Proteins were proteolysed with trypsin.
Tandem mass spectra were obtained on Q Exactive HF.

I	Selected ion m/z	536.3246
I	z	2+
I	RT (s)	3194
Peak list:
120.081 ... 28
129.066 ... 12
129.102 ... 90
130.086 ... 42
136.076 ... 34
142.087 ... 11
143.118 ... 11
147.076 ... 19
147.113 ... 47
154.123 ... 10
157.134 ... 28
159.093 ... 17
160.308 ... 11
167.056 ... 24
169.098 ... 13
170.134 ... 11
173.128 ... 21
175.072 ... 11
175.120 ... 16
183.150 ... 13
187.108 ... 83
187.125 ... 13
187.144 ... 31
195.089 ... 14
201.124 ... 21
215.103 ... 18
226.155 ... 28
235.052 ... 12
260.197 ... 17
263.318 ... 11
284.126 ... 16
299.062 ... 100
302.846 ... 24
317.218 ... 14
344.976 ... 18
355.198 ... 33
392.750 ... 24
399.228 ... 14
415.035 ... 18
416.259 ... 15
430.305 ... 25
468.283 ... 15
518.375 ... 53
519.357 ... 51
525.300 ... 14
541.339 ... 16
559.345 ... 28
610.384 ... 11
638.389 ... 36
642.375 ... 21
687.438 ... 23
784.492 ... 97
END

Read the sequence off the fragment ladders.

Precursor neutral mass is 1070.635 Da (m/z 536.3246, charge state 2+).

y series | from C-terminus | start H2O + H+ (19.018):
y1 147.113: +128.095 = K
y2 260.197: +113.084 = L/I
y3 317.218: +57.021 = G
y4 430.305: +113.087 = L/I
y5 559.345: +129.040 = E
y6 687.438: +128.093 = K
y7 784.492: +97.054 = P
Subtract the last y ion from the whole peptide (MH+): 287.15 = a gap that could be M + R

What the steps support is {287.15}PKELGLK; they leave the rest open. L stands for leucine or isoleucine, which have the same mass.

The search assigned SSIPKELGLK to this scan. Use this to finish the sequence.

The gap of 287.15 is SSI, calculated 287.148.
The peptide's calculated mass is 1070.634 Da.

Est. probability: 0.99
Assigned peaks:
mz,ion
147.113,y1
260.197,y2
317.218,y3
430.305,y4
559.345,y5
687.438,y6
784.492,y7
392.750,y7++
175.072,b2
129.102,y1-H2O
130.086,y1-NH3
541.339,y5-H2O
147.076,a2
355.198,internal PKE
468.283,internal IPKE
525.300,internal PKELG
638.389,internal PKELGL